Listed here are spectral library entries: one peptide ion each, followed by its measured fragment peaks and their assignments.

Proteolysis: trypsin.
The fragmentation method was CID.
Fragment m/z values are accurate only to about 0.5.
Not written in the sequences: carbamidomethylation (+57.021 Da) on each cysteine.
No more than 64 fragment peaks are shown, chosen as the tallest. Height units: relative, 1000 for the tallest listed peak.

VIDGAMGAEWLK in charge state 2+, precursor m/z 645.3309
213.09   30 b2
328.14   24 b3
343.16   40
402.11   39
446.20   43 y3
456.21   60 b5
474.20   31
487.99   21
494.49   50
539.26   46 y10^2+
562.60   22
569.56   27
575.30   66 y4
576.32   27 y4 iso1
586.36   24
587.19   98 b6
588.29   23 b6 iso1
592.29   24
593.30   25
595.96   28
599.25   22
601.29   31
604.46   44
606.61   21
608.21   25
609.10   37
610.05   1000
610.67   427
611.64   23
612.29   26
614.07   23
614.95   35
618.43   45
619.27   55
622.70   32
623.73   64
624.59   45
627.11   54
627.91   79
628.85   51
631.44   36
633.25   110
633.90   31
634.92   26
636.36   309 parent-H2O^2+
703.33   197 y6
704.31   59 y6 iso1
715.37   41 b8
749.41   27
753.77   23
766.88   30
834.42   200 y7
835.43   68 y7 iso1
844.42   35 b9
875.33   26
962.47   78 y9
963.45   28 y9 iso1
987.52   26
1030.41   30 b10
1059.47   36 y10-H2O
1077.45   320 y10
1078.48   137 y10 iso1
1143.51   88 b11
1144.59   22 b11 iso1
Confidence: very strong